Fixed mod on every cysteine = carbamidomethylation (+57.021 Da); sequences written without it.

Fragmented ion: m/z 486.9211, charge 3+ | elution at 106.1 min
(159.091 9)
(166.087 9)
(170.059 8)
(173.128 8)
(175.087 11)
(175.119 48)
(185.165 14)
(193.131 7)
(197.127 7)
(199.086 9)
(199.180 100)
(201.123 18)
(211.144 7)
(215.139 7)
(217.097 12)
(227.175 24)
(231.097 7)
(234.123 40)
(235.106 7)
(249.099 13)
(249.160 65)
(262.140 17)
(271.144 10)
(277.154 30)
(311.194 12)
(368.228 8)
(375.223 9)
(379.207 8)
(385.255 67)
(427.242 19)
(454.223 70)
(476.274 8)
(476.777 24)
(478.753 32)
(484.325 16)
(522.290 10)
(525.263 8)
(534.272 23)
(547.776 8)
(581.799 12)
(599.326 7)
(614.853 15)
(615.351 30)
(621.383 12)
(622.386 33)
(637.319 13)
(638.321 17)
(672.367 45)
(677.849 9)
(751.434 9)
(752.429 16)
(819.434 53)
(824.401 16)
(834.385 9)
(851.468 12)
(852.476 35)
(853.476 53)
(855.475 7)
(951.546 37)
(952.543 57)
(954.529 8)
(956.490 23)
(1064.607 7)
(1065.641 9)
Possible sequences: {"NFLQHFGETPLR": "confident, 99%"}
Mods: none | Molecular formula: C67H99N19O18 | Mass error: -0.1 ppm | Intensity explained: 29% | Backbone bonds with an ion: 7 of 11 | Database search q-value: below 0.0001 | Protein match: 1-deoxy-D-xylulose-5-phosphate synthase (dxs, O67036) | Order not fixed by the main ion series: N1-F2, L3-Q4, E8-T9, P10-L11
Fragment matches: y_3 (385.255), y_7 (819.434), y_1 (175.119), y_6 (672.367), a_2 (234.123), y_8++ (478.753), y_5 (615.351), y_9-NH3++ (534.272), y_8 (956.490), y_3-NH3 (368.228), internal LQH (379.207), y_3++ (193.131), y_10++ (599.326)

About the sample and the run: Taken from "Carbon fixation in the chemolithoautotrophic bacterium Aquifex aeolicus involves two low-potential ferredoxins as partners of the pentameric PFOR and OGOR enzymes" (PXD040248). Sample: Aquifex aeolicus. Sample details: strain: VF5; material: cells; medium: SME mineral medium with thiosulfate under H2/CO2; time: late exponential phase; extract: total protein extract (5% SDS), S-Trap digestion. Cleaved with trypsin. Instrument used: Q Exactive. Fragmentation used: HCD.